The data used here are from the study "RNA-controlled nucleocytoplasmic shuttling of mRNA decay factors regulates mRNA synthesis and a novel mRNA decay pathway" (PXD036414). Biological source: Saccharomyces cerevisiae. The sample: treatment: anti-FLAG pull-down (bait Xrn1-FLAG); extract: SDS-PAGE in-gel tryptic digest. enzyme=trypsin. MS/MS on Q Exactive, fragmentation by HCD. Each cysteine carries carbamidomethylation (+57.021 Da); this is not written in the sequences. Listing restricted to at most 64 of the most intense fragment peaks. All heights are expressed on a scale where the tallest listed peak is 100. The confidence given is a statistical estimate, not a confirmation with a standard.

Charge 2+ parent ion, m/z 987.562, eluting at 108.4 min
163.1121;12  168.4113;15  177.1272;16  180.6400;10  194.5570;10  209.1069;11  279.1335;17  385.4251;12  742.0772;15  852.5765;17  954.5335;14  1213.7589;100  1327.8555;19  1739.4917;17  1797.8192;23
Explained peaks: y8 (852.5765), y11 (1213.7589)
Peptide call: NANNSFLPYTPLVLVALK
Probability correct: 0.60